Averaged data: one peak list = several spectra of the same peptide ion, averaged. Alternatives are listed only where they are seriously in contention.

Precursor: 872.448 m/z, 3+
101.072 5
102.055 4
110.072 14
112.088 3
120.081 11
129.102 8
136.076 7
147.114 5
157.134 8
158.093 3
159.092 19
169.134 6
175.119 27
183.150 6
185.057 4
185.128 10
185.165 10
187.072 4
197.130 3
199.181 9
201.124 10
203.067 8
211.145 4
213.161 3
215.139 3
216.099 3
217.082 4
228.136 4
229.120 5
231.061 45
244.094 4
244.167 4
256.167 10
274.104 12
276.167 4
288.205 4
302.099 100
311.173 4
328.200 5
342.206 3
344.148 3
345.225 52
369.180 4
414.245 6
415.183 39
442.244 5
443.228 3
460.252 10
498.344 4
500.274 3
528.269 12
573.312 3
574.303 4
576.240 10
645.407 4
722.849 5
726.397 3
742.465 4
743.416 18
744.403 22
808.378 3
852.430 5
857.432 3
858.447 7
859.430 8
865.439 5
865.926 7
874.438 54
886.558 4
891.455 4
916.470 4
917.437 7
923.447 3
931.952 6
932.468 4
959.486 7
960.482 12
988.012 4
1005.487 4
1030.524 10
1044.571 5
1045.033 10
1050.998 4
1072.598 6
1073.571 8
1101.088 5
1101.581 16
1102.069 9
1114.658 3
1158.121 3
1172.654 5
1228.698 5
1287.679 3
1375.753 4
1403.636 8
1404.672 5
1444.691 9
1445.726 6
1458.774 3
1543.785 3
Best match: DDAIIILDPVNQDVITDGLNNGIR + a sodium ion in place of a proton (+21.982 Da) (site open)
Certainty: 99%
Also possible: -
Source protein: Aspartate-semialdehyde dehydrogenase (asd, P0A9Q9) | Location: 105-128 | Taxon: Escherichia coli
Fragment assignments:
imm(Q)	101.072
imm(R-NH3)	112.088
internal AI-CO	157.134
y1-NH3	158.093
internal PV-CO	169.134
y1	175.119
internal AI	185.128
internal VI-CO	185.165
internal DA	187.072
internal PV	197.130
internal LD-CO	201.124
a2	203.067
internal VI	213.161
internal IT	215.139
internal TD	217.082
internal LN	228.136
internal LD	229.120
b2	231.061
a3	274.104
y2	288.205
b3	302.099
internal PVN	311.173
y3-NH3	328.200
internal ILD	342.206
y3	345.225
b4	415.183
y4-NH3	442.244
a5	500.274
b5	528.269
y5	573.312
internal PVNQD(+21.98)	576.240
y7-NH3	726.397
y7	743.416
y8	858.447
y16-NH3++	865.439
y16-NH3++ iso1	865.926
y9	959.486
y18++	988.012
y20++	1101.088
b13	1444.691
b14	1543.785

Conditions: The sample originates from Escherichia coli. Precursors were fragmented using HCD.